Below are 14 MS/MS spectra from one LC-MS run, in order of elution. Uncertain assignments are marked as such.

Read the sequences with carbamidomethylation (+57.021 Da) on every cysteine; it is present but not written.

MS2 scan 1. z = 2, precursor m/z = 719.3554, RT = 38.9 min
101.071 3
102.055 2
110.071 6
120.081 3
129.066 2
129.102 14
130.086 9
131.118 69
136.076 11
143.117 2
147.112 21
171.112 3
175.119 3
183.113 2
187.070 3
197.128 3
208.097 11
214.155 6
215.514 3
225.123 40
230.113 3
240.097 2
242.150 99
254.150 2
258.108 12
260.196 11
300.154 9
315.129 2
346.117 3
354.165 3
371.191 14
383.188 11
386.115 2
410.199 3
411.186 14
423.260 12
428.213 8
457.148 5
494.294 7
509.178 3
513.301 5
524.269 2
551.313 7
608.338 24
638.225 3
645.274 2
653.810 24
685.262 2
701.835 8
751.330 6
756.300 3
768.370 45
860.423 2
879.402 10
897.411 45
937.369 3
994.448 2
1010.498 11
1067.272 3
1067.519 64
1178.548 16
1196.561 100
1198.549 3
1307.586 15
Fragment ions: none made
Candidate peptides: unknown

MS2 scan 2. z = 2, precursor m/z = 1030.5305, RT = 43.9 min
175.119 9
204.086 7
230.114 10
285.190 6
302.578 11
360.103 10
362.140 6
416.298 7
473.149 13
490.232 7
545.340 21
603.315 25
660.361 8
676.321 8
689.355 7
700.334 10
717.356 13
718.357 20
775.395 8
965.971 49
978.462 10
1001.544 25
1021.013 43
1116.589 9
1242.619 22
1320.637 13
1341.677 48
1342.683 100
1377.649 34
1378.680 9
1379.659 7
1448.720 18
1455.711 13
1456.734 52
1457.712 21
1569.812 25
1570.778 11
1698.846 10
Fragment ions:
416.298  y3
545.340  y4
660.361  y5
1001.544  y8
1341.677  y11
1455.711  y12
490.232  b4
603.315  b5
717.356  b6
700.334  b6-17
1021.013  p-17^2+
718.357  b6 isotope
1342.683  y11 isotope
Candidate peptides: {"KTMEINPENPIMDELRK selected as M+2": "strong"}

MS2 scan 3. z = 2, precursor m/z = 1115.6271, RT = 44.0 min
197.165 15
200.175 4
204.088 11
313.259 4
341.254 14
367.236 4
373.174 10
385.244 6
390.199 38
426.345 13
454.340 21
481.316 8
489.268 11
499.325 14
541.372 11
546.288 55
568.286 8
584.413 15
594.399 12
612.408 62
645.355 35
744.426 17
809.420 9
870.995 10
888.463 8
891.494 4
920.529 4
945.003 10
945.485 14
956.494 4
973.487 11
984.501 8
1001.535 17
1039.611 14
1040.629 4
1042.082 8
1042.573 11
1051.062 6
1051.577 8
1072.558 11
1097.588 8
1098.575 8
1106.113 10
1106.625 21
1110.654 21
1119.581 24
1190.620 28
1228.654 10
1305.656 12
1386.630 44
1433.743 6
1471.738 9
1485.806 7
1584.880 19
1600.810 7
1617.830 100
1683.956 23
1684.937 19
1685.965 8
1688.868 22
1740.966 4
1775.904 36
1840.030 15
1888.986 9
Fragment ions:
390.199  y3
489.268  y4
546.288  y5
645.355  y6
744.426  y7
891.494  y8
1119.581  y10
1190.620  y11
1305.656  y12
1433.743  y13
1617.830  y15
809.420  y15^2+
1688.868  y16
1775.904  y17
888.463  y17^2+
1888.986  y18
945.003  y18^2+
1001.535  y19^2+
1051.062  y20^2+
341.254  b3
454.340  b4
541.372  b5
612.408  b6
1039.611  b10
1110.654  b11
1485.806  b14
1584.880  b15
1683.956  b16
1740.966  b17
870.995  b17^2+
1840.030  b18
920.529  b18^2+
1042.082  b20^2+
373.174  y3-17
1600.810  y15-17
1042.573  y20-17^2+
594.399  b6-18
200.175  a2
313.259  a3
426.345  a4
584.413  a6
1106.113  p-18^2+
1106.625  p-17^2+
385.244  internal IISA
Candidate peptides: {"KVIISAPSKDAPMFVVGVNEK selected as M+1": "very strong"}

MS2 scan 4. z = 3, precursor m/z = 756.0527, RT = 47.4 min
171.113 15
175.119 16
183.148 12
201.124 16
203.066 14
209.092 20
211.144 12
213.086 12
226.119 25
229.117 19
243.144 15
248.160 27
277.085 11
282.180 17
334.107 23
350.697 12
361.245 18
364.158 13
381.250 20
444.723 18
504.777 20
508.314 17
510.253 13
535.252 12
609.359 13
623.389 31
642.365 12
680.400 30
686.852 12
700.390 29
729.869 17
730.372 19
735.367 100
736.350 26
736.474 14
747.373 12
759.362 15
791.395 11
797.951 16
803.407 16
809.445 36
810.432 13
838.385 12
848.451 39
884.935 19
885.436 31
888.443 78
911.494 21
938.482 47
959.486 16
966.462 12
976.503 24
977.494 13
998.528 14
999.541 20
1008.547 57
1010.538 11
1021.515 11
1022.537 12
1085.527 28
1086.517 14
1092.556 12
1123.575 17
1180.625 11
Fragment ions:
248.160  y2
361.245  y3
508.314  y4
609.359  y5
680.400  y6
809.445  y7
938.482  y8
1085.527  y9
243.144  b2
623.389  b6
736.474  b7
1180.625  b13
1021.515  y9-64
226.119  b2-17
1092.556  b12-17
282.180  internal PLA
381.250  internal PLAV
Candidate peptides: {"NKPLAVIGGGDSAM(+15.99)EEATFLTK selected as M+1": "very strong"}

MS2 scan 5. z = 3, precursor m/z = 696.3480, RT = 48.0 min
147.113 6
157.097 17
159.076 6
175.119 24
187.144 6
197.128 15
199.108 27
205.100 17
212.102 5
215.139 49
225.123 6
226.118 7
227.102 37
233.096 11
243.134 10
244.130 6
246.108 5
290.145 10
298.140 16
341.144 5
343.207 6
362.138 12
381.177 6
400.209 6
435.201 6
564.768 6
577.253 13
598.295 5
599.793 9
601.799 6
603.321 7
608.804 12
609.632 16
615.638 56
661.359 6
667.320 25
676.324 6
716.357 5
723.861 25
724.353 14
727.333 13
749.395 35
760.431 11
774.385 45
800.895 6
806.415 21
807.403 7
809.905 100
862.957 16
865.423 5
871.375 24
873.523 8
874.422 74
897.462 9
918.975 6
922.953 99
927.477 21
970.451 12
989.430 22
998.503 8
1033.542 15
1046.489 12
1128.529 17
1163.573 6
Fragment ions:
175.119  y1
749.395  y12^2+
806.415  y13^2+
862.957  y14^2+
927.477  y15^2+
233.096  b2
362.138  b3
205.100  a2
Candidate peptides: {"TMEINPENPIMDELRKR selected as M+1": "moderate"}

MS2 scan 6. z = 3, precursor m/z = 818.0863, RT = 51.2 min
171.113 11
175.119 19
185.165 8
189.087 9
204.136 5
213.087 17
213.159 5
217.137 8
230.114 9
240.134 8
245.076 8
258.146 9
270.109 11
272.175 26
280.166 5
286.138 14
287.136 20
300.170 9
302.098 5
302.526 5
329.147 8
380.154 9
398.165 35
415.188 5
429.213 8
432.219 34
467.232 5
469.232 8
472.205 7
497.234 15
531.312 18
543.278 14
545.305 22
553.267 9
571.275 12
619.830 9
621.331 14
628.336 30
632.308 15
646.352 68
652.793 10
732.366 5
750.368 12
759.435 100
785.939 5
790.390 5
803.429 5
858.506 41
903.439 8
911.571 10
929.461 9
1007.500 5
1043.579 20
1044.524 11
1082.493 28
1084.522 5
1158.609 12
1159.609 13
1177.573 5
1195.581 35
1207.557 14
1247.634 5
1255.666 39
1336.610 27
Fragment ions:
175.119  y1
432.219  y4
545.305  y5
646.352  y6
759.435  y7
858.506  y8
1043.579  y10
1158.609  y11
1255.666  y12
628.336  y12^2+
189.087  b2
790.390  b8
1082.493  b10
1195.581  b11
287.136  y2-17
415.188  y4-17
619.830  y12-17^2+
329.147  b4-18
1177.573  b11-18
171.113  internal AV
185.165  internal VI-28
213.087  internal PD
213.159  internal VI
240.134  internal EK-18
258.146  internal EK
270.109  internal PDG
398.165  internal PDGQ
497.234  internal PDGQV
1159.609  y11 isotope
Candidate peptides: {"TSSAVEKSYELPDGQVITIGAER selected as M+2": "very strong"}

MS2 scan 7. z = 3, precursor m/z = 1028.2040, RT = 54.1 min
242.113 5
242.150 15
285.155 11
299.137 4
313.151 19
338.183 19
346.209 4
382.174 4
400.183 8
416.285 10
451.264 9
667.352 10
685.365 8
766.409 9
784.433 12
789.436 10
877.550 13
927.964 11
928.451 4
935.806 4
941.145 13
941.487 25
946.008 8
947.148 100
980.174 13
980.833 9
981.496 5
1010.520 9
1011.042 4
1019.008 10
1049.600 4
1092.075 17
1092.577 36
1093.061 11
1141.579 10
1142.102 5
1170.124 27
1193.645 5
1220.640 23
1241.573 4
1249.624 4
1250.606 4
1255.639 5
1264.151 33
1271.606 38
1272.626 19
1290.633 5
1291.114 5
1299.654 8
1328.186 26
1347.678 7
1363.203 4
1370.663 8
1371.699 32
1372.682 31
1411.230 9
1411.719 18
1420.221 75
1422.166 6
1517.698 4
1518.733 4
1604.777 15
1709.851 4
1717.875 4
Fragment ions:
416.285  y4
877.550  y8
1193.645  y12
789.436  y15^2+
946.008  y18^2+
1010.520  y19^2+
1092.075  y20^2+
1170.124  y22^2+
1220.640  y23^2+
1264.151  y24^2+
1299.654  y25^2+
1328.186  y26^2+
1371.699  y27^2+
1420.221  y28^2+
947.148  y28^3+
980.174  y29^3+
242.150  b3
1411.230  b29^2+
1255.639  y24-17^2+
1363.203  y27-17^2+
1411.719  y28-17^2+
242.113  internal PSG
313.151  internal PSGA
400.183  internal PSGAS
1092.577  y20^2+ isotope
Candidate peptides: {"AAVPSGASTGVYEALELRDGGSDYLGKGVLK selected as M+2": "very strong"}

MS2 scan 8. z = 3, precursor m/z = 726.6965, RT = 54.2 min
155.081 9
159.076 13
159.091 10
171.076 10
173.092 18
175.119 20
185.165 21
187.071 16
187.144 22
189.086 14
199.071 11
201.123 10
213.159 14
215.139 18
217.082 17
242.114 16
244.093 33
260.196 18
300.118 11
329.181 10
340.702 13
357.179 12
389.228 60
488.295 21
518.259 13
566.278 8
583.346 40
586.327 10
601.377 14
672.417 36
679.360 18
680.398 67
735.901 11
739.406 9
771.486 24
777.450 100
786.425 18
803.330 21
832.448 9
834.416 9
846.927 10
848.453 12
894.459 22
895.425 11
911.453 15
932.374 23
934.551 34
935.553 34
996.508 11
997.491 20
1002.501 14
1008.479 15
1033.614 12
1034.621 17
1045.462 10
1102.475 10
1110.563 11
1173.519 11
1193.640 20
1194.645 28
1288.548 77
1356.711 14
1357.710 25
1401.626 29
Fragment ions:
175.119  y1
488.295  y4
601.377  y5
672.417  y6
771.486  y7
934.551  y8
1033.614  y9
1193.640  y10
1356.711  y11
173.092  b2
155.081  b2-18
242.114  b3-18
935.553  y8 isotope
1034.621  y9 isotope
1194.645  y10 isotope
1357.710  y11 isotope
Candidate peptides: {"ATSESETLYCVYVAIGQKR selected as M+3": "very strong"}

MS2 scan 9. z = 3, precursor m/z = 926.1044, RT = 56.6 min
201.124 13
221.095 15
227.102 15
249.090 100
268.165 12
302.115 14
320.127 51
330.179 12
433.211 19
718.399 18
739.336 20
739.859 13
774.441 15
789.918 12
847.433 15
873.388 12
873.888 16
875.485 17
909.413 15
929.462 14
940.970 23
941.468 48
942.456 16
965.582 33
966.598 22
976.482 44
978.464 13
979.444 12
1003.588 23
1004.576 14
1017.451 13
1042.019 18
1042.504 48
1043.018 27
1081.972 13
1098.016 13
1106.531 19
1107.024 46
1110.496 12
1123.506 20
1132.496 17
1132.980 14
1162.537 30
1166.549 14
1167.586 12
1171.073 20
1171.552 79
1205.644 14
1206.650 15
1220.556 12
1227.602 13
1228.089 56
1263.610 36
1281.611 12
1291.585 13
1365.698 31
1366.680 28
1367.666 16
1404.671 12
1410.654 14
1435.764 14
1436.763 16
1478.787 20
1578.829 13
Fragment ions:
774.441  y7
875.485  y8
1003.588  y9
1205.644  y11
1365.698  y12
1478.787  y13
940.970  y17^2+
976.482  y18^2+
1042.019  y19^2+
1106.531  y20^2+
1227.602  y22^2+
249.090  b2
320.127  b3
433.211  b4
1098.016  y20-17^2+
1162.537  y21-17^2+
302.115  b3-18
1291.585  b24-17^2+
221.095  a2
941.468  y17^2+ isotope
1107.024  y20^2+ isotope
1206.650  y11 isotope
Candidate peptides: {"M(+15.99)TAIEEMAGMDVLCSDKTGTLTLNR selected as M+3": "very strong"}

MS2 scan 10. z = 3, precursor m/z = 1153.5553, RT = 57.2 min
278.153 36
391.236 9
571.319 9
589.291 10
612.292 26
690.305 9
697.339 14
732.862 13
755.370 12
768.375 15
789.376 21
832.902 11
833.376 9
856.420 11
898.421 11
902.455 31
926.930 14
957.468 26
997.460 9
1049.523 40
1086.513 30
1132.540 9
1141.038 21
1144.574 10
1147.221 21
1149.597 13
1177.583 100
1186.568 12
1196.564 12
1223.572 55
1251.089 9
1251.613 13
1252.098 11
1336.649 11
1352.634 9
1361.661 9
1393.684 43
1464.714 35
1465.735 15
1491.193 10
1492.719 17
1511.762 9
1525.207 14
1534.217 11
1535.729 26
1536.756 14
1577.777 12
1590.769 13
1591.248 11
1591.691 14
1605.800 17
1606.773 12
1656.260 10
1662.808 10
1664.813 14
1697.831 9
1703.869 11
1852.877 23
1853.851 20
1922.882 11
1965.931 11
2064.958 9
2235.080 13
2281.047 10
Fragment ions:
278.153  y2
391.236  y3
755.370  y6
856.420  y7
957.468  y8
1086.513  y9
1223.572  y10
612.292  y10^2+
1336.649  y11
1393.684  y12
697.339  y12^2+
1464.714  y13
732.862  y13^2+
1535.729  y14
768.375  y14^2+
1664.813  y15
832.902  y15^2+
898.421  y16^2+
1852.877  y17
926.930  y17^2+
1965.931  y18
2281.047  y21
1141.038  y21^2+
690.305  b5
789.376  b6
902.455  b7
1049.523  b8
1177.583  b9
589.291  b9^2+
1361.661  b11
1492.719  b12
1605.800  b13
1662.808  b14
1922.882  b16
997.460  b17^2+
2064.958  b18
2235.080  b20
1186.568  b21^2+
1251.089  b22^2+
1534.217  b27^2+
1590.769  b28^2+
1656.260  b29^2+
1132.540  y21-17^2+
1196.564  y22-17^2+
1525.207  b27-18^2+
1147.221  p-18^3+
Candidate peptides: {"FRCPEVLFQPSMIGMEAAGIHETTYNSIMK selected as M+1": "very strong"}

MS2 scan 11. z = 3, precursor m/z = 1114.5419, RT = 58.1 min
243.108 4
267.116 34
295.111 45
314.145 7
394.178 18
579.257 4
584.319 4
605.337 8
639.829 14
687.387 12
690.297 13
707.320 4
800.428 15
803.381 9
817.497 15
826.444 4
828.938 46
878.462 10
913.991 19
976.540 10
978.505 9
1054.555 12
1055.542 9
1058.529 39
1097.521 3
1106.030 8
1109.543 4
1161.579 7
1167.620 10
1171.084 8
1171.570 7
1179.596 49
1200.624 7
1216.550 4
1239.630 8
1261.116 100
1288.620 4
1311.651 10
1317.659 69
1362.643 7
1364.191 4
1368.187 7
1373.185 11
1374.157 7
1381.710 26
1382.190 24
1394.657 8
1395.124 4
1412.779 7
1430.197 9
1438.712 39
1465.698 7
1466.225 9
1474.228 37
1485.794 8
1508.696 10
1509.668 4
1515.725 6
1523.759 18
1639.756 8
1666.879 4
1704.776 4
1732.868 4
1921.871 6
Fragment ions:
605.337  y5
817.497  y7
800.428  y14^2+
828.938  y15^2+
878.462  y16^2+
913.991  y17^2+
978.505  y18^2+
1058.529  y19^2+
1179.596  y21^2+
1261.116  y22^2+
1317.659  y23^2+
1381.710  y24^2+
1438.712  y25^2+
1474.228  y26^2+
1523.759  y27^2+
295.111  b2
394.178  b3
579.257  b5
707.320  b6
687.387  y6-17
1171.084  y21-17^2+
1373.185  y24-17^2+
1430.197  y25-17^2+
1465.698  y26-17^2+
690.297  b6-17
803.381  b7-17
267.116  a2
243.108  internal NQ
314.145  internal ANQ
Candidate peptides: {"YMVANQLYELCEAVGPDPTRSELVPAYVR selected as M+1": "strong"}

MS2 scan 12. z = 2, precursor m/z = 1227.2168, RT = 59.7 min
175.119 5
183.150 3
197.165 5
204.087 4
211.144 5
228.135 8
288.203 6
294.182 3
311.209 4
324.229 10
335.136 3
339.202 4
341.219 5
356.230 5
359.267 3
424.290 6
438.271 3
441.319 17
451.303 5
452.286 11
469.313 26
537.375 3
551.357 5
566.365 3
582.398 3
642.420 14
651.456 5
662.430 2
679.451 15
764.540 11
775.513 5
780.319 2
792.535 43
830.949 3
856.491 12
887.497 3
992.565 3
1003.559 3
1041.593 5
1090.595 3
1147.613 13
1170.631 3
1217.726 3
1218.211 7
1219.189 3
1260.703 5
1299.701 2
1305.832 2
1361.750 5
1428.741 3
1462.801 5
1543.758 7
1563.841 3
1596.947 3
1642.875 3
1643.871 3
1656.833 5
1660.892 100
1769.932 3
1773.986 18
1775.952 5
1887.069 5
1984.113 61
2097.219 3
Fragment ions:
175.119  y1
288.203  y2
856.491  y7
1003.559  y8
1090.595  y9
1147.613  y10
1260.703  y11
1361.750  y12
1462.801  y13
1563.841  y14
1660.892  y15
830.949  y15^2+
1773.986  y16
887.497  y16^2+
1887.069  y17
1984.113  y18
992.565  y18^2+
2097.219  y19
356.230  b3
469.313  b4
566.365  b5
679.451  b6
792.535  b7
1305.832  b12
1596.947  b15
1642.875  y15-18
1643.871  y15-17
339.202  b3-17
451.303  b4-18
452.286  b4-17
662.430  b6-17
775.513  b7-17
441.319  a4
651.456  a6
764.540  a7
1217.726  p-18^2+
1218.211  p-17^2+
183.150  internal LP-28
211.144  internal LP
228.135  internal LN
324.229  internal LPL
341.219  internal LNL
438.271  internal LNLP
Candidate peptides: {"KLNLPLLPTTTIGSFPQTLELR selected as M+1": "very strong"}

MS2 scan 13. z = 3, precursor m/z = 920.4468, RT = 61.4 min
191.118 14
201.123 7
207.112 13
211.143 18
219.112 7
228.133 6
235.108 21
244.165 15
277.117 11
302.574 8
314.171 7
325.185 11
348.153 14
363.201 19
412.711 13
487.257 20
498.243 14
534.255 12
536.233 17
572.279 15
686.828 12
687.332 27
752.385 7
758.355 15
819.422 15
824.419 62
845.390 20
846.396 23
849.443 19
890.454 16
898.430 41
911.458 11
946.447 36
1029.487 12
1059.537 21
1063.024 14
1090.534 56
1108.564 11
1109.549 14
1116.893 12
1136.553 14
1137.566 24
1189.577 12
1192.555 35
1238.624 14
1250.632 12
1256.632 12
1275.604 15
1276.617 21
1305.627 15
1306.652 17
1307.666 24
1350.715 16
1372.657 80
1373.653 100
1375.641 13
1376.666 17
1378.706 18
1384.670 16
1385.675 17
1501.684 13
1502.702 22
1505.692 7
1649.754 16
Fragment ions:
572.279  y4
758.355  y5
845.390  y6
1275.604  y10
1372.657  y11
686.828  y11^2+
1501.684  y12
536.233  b4
898.430  b8
498.243  b9^2+
1108.564  b10
1384.670  b12
1136.553  b20^2+
1238.624  b11-17
1649.754  b15-18
363.201  internal PPPA
487.257  internal PLFE
687.332  y11^2+ isotope
846.396  y6 isotope
1276.617  y10 isotope
1373.653  y11 isotope
1385.675  b12 isotope
Candidate peptides: {"DYKEPPPAPLFEPGELMSWSFYR selected as M+3": "very strong"}

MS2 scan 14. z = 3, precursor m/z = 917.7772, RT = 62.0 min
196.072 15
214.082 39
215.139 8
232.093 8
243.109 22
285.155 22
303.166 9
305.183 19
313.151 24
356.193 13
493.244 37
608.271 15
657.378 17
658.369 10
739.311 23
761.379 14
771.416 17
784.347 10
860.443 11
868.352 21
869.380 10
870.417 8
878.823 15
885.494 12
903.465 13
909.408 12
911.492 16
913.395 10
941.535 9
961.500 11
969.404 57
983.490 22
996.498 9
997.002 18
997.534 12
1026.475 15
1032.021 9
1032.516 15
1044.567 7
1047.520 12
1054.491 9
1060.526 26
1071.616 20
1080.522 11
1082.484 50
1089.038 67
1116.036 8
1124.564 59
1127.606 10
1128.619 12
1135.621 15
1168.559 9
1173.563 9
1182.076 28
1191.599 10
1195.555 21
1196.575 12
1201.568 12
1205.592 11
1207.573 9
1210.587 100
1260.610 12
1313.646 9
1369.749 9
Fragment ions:
305.183  y3
493.244  y5
608.271  y6
739.311  y7
868.352  y8
969.404  y9
1082.484  y10
903.465  y16^2+
996.498  y18^2+
1032.021  y19^2+
1060.526  y20^2+
1089.038  y21^2+
1124.564  y22^2+
1182.076  y23^2+
1210.587  y24^2+
232.093  b3
1313.646  b15
1080.522  y21-17^2+
1116.036  y22-17^2+
1173.563  y23-17^2+
1201.568  y24-18^2+
214.082  b3-18
313.151  b4-18
215.139  internal LT
243.109  internal NQ
356.193  internal LNQ
997.002  y18^2+ isotope
1032.516  y19^2+ isotope
Candidate peptides: {"GSSVGDAGGAADRVLNQLLTEMDGMSAK selected as M+1": "very strong"}

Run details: The protein sample was treated with trypsin for digestion. Spectra from Q Exactive HF.